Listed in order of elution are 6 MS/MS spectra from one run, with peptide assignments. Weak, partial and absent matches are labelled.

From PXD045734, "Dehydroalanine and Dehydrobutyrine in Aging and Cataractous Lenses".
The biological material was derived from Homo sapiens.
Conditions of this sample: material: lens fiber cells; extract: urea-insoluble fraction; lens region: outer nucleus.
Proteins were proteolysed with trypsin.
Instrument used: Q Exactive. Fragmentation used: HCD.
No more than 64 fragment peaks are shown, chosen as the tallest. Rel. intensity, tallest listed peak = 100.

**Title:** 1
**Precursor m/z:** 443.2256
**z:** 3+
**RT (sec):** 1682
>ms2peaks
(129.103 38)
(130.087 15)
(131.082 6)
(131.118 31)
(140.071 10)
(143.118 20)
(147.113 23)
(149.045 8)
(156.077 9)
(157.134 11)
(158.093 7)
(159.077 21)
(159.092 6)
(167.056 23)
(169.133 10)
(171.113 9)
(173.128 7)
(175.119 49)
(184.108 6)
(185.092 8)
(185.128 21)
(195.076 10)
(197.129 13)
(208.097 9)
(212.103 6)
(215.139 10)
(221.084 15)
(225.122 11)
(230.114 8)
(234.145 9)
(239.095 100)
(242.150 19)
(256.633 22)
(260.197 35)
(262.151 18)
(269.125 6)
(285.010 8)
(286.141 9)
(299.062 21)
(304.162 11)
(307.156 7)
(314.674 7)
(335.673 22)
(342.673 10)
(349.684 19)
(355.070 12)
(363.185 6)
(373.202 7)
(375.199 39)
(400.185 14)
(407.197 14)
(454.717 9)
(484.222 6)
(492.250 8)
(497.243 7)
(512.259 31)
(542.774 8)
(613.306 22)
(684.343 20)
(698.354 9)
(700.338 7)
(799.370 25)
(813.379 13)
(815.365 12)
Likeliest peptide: KESLADQFDFK
Estimated probability: 90%
Theoretical neutral mass: 1326.6456 Da
Precursor error: +7.1 ppm
Bond coverage: 4 of 10
Neutral mass: 1326.655 Da
Stretches of unproven order: K1-S3, L4-A5, Q7-F10
Labelled peaks: y1-H2O+ at 129.10, y6+ at 799.37, y1+ at 147.11, y5+ at 684.34, y1-NH3+ at 130.09, y6++ at 400.19, y5++ at 342.67, y8++ at 492.25

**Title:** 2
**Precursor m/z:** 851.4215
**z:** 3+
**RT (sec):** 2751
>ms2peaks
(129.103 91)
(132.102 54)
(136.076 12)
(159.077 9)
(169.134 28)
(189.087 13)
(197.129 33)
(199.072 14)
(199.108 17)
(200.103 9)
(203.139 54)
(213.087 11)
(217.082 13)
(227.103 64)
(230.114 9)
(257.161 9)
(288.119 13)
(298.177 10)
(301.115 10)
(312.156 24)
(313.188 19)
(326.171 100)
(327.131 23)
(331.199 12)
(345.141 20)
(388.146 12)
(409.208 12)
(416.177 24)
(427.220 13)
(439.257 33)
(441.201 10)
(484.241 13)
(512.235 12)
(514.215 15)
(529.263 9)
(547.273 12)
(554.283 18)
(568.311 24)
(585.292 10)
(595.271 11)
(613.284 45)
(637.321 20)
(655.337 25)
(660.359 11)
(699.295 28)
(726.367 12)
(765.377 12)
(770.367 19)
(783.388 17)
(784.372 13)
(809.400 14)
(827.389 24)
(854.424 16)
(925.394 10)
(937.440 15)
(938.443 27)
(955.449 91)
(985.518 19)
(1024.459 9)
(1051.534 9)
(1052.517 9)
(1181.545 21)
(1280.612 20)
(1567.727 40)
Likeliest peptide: unassigned
Neutral mass: 2551.243 Da

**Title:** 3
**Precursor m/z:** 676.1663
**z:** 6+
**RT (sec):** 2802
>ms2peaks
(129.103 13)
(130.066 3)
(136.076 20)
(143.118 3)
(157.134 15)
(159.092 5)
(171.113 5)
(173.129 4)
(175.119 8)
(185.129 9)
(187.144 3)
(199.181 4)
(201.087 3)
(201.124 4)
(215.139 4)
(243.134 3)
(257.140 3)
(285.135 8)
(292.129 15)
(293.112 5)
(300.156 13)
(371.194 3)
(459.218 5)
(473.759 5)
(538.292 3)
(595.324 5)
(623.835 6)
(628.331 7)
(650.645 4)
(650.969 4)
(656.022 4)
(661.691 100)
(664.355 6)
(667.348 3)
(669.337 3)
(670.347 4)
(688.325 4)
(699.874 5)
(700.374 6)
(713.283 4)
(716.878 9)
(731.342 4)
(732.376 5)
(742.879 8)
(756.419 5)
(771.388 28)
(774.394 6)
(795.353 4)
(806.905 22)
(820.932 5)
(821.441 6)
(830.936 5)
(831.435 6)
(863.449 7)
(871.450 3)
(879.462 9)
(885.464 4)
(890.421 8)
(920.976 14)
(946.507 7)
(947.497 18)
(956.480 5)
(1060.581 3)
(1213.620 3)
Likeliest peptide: no reliable match
Neutral mass: 4050.954 Da

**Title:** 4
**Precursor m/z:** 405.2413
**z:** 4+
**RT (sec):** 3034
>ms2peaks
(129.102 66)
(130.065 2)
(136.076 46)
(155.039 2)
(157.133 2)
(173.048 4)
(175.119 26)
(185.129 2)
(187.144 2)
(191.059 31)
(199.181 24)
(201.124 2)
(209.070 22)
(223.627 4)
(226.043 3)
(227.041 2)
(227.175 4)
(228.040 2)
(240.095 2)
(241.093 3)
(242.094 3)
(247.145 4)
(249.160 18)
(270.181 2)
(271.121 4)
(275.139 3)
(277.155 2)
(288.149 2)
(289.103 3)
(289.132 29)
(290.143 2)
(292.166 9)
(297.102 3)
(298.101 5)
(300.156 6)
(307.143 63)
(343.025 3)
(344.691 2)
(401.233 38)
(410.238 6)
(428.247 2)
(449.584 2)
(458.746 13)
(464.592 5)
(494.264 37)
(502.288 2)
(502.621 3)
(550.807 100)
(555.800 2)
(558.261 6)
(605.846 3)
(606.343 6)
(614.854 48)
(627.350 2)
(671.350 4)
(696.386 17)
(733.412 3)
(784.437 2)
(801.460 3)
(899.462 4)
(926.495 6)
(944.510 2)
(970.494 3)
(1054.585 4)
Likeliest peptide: LLYKLADLIERDR
Estimated probability: 99%
Theoretical neutral mass: 1616.9250 Da
Precursor error: +6.8 ppm
Bond coverage: 12 of 12
Neutral mass: 1616.936 Da
Stretches of unproven order: none
Labelled peaks: y9++ at 550.81, y10++ at 614.85, Y immonium at 136.08, y6++ at 401.23, y8++ at 494.26, y1+ at 175.12, a2+ at 199.18, internal LY-CO at 249.16, y11++ at 696.39, y7++ at 458.75, internal YK at 292.17, internal LAD at 300.16, y10+++ at 410.24, y10-NH3++ at 606.34, y4-NH3+ at 558.26, y11+++ at 464.59, y5-NH3+ at 671.35, y3++ at 223.63, b2+ at 227.18, y7-NH3+ at 899.46, y8-NH3+ at 970.49, y10-H2O++ at 605.85, y12+++ isotope at 502.62, y6+ at 801.46, y2+ at 290.14, y5++ at 344.69, internal LA-CO at 157.13, internal LA at 185.13, y6-NH3+ at 784.44, y4++ at 288.15, y12+++ at 502.29, internal LY at 277.16

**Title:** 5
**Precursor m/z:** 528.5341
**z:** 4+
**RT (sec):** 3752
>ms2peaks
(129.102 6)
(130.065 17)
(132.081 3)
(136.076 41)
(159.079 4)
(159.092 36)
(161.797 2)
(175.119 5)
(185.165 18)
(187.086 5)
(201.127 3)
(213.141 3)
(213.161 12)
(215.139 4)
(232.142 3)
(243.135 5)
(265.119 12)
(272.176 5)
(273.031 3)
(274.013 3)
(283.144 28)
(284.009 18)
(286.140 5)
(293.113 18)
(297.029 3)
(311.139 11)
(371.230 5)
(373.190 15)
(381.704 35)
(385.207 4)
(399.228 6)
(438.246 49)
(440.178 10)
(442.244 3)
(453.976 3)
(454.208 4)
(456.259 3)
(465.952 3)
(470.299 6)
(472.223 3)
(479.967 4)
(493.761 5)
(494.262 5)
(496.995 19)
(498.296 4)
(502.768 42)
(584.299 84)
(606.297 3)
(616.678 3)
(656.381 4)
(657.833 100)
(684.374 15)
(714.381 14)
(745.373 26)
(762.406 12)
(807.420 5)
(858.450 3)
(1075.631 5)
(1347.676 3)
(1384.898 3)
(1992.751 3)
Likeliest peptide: VLEGVWIFYELPNYRGR
Estimated probability: 99%
Theoretical neutral mass: 2110.1000 Da
Precursor error: +3.5 ppm
Bond coverage: 11 of 16
Neutral mass: 2110.107 Da
Stretches of unproven order: V1-L2, E3-G4, P12-R15
Labelled peaks: y10++ at 657.83, y9++ at 584.30, y7++ at 438.25, y8++ at 502.77, Y immonium at 136.08, W immonium at 159.09, y6++ at 381.70, internal FY-CO at 283.14, y6-NH3+ at 745.37, a2+ at 185.17, internal YE at 293.11, y6-NH3++ at 373.19, b6+ at 684.37, y11++ at 714.38, y6+ at 762.41, internal YE-CO at 265.12, b2+ at 213.16, internal FY at 311.14, a5+ at 470.30, b4+ at 399.23, y1+ at 175.12, y12++ at 807.42, a4+ at 371.23, internal LE at 243.14, internal EGV at 286.14, y8-NH3++ at 494.26, y8-H2O++ at 493.76, internal LE-CO at 215.14, a6+ at 656.38, b5+ at 498.30, y2+ at 232.14, y7-NH3+ at 858.45, internal EGVW at 472.22, internal GVWI at 456.26

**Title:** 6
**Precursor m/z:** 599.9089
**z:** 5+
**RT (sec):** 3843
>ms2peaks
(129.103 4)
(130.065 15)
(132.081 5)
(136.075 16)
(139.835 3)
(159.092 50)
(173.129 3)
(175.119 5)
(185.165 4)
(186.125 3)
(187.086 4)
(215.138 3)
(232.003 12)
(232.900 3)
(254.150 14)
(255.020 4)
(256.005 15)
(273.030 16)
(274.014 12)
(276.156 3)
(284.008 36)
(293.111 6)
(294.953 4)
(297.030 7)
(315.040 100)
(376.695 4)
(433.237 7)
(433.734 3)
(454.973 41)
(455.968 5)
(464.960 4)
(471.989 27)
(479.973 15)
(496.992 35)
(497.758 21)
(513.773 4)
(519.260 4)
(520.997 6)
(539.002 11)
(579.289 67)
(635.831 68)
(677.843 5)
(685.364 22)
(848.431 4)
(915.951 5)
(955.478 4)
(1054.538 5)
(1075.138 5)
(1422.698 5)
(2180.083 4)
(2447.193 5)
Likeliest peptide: FNEIHSLNVLEGSWVLYELSNYRGR
Estimated probability: 90%
Theoretical neutral mass: 2994.4988 Da
Precursor error: +3.1 ppm
Bond coverage: 10 of 24
Neutral mass: 2994.508 Da
Stretches of unproven order: F1-N8, L10-W14, S20-N21, Y22-G24
Labelled peaks: y10++ at 635.83, y9++ at 579.29, W immonium at 159.09, y11++ at 685.36, y8++ at 497.76, Y immonium at 136.08, y7++ at 433.24, y1+ at 175.12, b9+ at 1054.54, b13-H2O+ at 1422.70, b9-NH3++ at 519.26, b8+ at 955.48, y7-NH3+ at 848.43, y6++ at 376.70, y4++ at 276.16